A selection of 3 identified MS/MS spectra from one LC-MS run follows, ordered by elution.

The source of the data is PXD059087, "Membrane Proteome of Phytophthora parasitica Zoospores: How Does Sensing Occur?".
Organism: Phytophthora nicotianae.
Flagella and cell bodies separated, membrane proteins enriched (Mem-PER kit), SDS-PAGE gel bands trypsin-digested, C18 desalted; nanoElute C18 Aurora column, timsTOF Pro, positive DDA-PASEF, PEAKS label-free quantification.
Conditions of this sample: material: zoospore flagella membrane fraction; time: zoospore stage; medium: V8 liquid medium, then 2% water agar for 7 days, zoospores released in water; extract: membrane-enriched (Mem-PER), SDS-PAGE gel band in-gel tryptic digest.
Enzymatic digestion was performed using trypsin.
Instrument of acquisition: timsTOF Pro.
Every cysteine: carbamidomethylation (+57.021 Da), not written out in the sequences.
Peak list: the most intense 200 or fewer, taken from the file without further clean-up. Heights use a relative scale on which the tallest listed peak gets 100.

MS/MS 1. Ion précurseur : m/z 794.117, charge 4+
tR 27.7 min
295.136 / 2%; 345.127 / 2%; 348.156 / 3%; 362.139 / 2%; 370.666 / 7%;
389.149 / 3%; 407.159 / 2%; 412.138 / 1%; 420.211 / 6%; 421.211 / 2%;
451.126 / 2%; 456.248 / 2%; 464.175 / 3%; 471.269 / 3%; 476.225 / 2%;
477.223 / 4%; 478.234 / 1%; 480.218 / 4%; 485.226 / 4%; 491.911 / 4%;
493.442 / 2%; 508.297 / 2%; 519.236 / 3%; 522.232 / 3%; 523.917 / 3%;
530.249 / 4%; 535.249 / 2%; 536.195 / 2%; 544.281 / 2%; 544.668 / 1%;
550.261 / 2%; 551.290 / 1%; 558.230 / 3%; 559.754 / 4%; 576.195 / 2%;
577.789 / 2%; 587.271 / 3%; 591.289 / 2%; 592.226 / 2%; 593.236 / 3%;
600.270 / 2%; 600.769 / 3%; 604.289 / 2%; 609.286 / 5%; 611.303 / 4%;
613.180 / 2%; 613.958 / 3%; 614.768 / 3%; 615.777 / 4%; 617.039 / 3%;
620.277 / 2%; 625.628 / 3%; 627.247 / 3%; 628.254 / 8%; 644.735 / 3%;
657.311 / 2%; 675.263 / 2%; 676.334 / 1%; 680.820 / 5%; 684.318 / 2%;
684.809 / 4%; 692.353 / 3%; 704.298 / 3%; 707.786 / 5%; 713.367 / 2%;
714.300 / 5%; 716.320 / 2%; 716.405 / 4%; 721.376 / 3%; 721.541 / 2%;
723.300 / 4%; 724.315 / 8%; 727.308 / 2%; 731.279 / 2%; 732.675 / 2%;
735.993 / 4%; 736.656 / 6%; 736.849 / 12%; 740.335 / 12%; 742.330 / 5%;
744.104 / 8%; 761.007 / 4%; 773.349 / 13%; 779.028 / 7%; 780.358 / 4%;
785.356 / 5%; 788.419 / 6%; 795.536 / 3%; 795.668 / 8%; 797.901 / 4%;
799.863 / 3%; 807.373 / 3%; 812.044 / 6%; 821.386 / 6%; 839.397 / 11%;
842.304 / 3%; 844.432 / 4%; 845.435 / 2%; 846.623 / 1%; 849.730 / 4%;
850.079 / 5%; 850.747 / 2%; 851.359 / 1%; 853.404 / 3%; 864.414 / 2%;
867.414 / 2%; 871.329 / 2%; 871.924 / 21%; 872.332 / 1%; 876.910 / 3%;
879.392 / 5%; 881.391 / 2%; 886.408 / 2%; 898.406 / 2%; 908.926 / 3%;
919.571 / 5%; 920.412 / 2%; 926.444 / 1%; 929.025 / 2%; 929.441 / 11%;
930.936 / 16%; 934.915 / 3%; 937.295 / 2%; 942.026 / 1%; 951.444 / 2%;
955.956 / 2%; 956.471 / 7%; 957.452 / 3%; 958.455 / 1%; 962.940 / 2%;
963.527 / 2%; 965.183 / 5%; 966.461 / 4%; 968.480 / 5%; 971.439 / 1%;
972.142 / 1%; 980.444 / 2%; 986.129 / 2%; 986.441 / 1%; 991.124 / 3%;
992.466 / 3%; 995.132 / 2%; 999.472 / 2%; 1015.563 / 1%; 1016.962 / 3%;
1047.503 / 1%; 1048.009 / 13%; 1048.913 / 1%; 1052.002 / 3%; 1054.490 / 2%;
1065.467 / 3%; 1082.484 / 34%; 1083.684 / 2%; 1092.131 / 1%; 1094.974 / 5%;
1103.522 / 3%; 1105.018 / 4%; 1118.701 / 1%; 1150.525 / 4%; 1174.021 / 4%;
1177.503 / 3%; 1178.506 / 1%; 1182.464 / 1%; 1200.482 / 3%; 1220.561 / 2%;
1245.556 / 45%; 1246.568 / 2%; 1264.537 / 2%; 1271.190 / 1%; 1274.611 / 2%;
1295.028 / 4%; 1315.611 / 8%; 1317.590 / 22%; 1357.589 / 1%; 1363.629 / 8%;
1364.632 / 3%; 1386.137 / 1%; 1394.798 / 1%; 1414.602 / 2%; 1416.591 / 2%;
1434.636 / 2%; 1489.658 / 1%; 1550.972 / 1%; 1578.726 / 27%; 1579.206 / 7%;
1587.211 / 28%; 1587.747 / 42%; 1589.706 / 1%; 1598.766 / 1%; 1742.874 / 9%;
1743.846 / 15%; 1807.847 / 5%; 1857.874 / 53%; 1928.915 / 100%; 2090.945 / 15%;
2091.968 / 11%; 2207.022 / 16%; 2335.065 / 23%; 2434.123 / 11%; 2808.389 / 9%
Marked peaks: 886.408 -> y8, 736.849 -> y13^2, 1742.874 -> y16, 871.924 -> y16^2, 1857.874 -> y17, 929.441 -> y17^2, 1928.915 -> y18, 1103.522 -> y20^2, 735.993 -> y20^3, 2335.065 -> y21, 779.028 -> y21^3, 2434.123 -> y22, 812.044 -> y22^3, 849.730 -> y23^3, 991.124 -> y26^3, 480.218 -> b4, 627.247 -> b5, 740.335 -> b6, 839.397 -> b7, 1082.484 -> b9, 1245.556 -> b10, 785.356 -> y14-17^2, 955.956 -> y18-18^2, 1094.974 -> y20-17^2, 348.156 -> b3-18, 676.334 -> b6-64, 723.300 -> b6-17, 821.386 -> b7-18, 1065.467 -> b9-17, 1414.602 -> b12-17, 1054.490 -> a9, 389.149 -> internal ENY-18, 407.159 -> internal ENY, 456.248 -> internal IVEN, 1246.568 -> b10 iso1
First choice: TTYNM(+15.99)IVENYADGVNIDTEKPMHGETSK
Match confidence: strong
Matched intensity: 39% | Bond coverage: 12 of 27

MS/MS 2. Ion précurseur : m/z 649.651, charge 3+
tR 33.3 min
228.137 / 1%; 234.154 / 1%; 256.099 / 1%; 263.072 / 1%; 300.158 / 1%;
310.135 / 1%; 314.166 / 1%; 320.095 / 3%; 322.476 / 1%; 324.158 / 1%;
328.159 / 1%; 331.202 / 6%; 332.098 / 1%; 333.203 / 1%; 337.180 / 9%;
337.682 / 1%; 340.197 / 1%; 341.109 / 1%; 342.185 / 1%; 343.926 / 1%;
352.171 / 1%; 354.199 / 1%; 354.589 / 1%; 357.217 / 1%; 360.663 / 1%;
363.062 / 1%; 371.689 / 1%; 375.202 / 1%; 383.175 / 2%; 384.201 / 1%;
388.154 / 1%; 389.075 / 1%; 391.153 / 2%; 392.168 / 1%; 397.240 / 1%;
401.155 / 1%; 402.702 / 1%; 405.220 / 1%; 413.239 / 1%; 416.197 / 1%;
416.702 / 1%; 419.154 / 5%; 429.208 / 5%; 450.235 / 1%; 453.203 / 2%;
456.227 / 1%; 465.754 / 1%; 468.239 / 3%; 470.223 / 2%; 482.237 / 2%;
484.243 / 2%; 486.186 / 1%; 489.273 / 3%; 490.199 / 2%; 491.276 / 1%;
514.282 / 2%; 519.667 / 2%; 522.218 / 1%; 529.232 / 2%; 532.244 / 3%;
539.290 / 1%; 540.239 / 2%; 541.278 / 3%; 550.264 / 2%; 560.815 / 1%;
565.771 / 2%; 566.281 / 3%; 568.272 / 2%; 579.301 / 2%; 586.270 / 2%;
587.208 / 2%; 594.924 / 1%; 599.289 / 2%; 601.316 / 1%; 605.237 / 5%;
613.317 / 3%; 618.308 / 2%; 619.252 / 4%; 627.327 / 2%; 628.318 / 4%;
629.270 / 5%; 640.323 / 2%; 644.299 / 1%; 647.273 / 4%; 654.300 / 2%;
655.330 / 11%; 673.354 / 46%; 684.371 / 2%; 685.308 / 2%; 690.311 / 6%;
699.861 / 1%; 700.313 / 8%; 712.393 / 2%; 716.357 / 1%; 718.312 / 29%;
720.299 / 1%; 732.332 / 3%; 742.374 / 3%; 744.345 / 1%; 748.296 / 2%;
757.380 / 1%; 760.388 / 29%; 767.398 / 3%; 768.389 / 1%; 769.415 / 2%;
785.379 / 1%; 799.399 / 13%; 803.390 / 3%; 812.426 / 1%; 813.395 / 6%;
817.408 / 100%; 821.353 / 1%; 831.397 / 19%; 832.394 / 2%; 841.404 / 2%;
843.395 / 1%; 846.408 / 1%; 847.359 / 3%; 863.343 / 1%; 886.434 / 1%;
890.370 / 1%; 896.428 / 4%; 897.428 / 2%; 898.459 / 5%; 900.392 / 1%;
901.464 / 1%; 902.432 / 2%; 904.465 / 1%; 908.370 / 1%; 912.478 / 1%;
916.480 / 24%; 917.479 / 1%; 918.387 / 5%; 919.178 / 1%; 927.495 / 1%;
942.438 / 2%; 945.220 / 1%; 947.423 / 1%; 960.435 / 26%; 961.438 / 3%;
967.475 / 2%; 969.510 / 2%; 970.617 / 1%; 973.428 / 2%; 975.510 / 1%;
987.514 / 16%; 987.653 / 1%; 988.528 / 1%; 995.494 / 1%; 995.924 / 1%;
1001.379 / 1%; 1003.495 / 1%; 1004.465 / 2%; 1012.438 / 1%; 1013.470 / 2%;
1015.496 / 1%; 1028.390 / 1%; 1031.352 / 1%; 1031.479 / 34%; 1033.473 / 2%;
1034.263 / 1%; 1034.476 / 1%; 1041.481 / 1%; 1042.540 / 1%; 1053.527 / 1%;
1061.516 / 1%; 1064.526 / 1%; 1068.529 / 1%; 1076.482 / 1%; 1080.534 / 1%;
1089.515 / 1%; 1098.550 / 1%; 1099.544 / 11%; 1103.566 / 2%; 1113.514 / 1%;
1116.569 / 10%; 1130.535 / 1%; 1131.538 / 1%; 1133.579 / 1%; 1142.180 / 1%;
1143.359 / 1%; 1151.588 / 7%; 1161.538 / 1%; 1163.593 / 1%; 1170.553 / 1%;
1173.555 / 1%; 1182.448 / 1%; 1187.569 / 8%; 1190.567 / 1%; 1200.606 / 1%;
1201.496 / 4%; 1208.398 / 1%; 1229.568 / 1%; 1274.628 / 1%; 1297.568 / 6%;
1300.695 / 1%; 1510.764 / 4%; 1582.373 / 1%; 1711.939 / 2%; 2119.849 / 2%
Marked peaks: 331.202 -> y3, 489.273 -> y5, 673.354 -> y7, 337.180 -> y7^2, 760.388 -> y8, 817.408 -> y9, 916.480 -> y10, 987.514 -> y11, 1116.569 -> y12, 1300.695 -> y14, 320.095 -> b3, 532.244 -> b5, 647.273 -> b6, 718.312 -> b7, 831.397 -> b8, 960.435 -> b9, 1031.479 -> b10, 1130.535 -> b11, 1187.569 -> b12, 742.374 -> y8-18, 371.689 -> y8-18^2, 799.399 -> y9-18, 898.459 -> y10-18, 450.235 -> y10-17^2, 969.510 -> y11-18, 1098.550 -> y12-18, 1099.544 -> y12-17, 550.264 -> y12-17^2, 1510.764 -> y16-18, 401.155 -> b4-18, 629.270 -> b6-18, 767.398 -> b8-64, 813.395 -> b8-18, 942.438 -> b9-18, 967.475 -> b10-64, 1013.470 -> b10-18, 628.318 -> precursor-64^3, 228.137 -> internal AVG, 263.072 -> internal M(+15.99)D, 300.158 -> internal LDA, 413.239 -> internal LDAI, 337.682 -> y7^2 iso1, 832.394 -> b8 iso1, 917.479 -> y10 iso1, 961.438 -> b9 iso1, 1131.538 -> b11 iso1
First choice: GM(+15.99)DVLDAIEAVGSPSGTPSK
Match confidence: very strong
Matched intensity: 66% | Bond coverage: 12 of 19 | Taxon: Phytophthora nicotianae

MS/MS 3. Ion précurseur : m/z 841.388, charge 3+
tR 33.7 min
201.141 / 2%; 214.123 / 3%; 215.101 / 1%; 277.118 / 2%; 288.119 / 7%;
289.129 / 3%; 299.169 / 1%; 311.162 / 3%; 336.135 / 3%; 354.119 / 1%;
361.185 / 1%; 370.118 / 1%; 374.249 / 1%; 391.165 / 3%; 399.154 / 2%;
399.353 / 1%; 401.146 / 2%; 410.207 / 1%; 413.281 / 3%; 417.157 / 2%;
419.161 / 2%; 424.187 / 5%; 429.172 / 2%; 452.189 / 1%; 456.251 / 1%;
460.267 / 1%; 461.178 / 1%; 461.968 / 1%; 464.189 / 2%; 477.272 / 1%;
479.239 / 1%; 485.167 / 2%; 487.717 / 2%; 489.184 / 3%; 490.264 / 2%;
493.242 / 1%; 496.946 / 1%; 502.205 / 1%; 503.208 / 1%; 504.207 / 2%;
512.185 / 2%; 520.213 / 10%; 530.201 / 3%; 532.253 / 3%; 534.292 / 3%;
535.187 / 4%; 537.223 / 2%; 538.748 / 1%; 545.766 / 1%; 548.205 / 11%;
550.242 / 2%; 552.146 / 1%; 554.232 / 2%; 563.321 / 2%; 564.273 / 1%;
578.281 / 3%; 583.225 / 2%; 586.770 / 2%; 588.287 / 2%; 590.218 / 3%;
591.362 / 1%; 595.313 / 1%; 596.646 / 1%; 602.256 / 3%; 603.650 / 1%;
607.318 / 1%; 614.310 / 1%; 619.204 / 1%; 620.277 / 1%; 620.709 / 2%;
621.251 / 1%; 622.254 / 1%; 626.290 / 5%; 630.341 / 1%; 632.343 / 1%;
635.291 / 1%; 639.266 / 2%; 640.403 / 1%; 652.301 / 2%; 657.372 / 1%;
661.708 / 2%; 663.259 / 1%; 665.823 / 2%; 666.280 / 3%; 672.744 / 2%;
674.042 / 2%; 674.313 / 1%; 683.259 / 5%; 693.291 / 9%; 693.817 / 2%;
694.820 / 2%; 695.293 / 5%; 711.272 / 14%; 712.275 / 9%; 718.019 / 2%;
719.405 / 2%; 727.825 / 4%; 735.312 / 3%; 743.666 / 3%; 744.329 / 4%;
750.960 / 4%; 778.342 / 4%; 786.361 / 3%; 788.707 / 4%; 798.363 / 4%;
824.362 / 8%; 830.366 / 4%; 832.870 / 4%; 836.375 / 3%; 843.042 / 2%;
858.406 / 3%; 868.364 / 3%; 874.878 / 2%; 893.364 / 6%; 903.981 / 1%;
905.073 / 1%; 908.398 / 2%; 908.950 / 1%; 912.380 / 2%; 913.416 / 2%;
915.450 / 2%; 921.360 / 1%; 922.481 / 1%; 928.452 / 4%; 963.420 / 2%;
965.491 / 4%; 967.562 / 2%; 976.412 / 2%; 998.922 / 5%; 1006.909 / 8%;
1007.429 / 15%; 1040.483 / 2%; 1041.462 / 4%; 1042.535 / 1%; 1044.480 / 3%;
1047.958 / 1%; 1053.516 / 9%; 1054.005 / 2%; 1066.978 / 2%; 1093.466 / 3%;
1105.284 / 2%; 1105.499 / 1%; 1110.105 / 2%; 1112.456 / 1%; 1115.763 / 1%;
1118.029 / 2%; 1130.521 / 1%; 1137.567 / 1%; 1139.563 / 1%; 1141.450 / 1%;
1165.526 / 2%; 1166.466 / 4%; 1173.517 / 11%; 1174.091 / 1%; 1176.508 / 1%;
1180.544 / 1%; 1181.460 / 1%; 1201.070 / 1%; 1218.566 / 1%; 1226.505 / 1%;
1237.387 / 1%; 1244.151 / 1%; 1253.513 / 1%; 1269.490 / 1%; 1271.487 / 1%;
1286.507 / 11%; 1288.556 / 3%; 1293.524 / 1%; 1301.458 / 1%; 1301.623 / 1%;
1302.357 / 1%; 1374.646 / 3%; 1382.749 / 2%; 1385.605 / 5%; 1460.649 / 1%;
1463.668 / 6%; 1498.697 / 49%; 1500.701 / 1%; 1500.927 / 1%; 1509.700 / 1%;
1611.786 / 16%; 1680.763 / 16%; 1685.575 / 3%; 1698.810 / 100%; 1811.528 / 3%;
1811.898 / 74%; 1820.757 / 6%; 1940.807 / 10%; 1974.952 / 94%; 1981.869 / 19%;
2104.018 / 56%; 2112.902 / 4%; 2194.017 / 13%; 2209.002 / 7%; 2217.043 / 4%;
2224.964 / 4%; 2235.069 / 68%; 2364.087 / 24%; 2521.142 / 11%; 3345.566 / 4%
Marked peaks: 786.361 -> y6, 928.452 -> y8, 1385.605 -> y12, 1498.697 -> y13, 1611.786 -> y14, 1698.810 -> y15, 1811.898 -> y16, 1974.952 -> y17, 2104.018 -> y18, 2235.069 -> y19, 1118.029 -> y19^2, 2364.087 -> y20, 788.707 -> y20^3, 288.119 -> b3, 419.161 -> b4, 548.205 -> b5, 711.272 -> b6, 824.362 -> b7, 1137.567 -> b10, 2217.043 -> y19-18, 401.146 -> b4-18, 530.201 -> b5-18, 893.364 -> b8-18, 391.165 -> a4, 520.213 -> a5, 477.272 -> internal YISL, 712.275 -> b6 iso1
First choice: SAEMEYISLIVNEDAAHDCVQK
Match confidence: strong
Matched intensity: 56% | Bond coverage: 11 of 21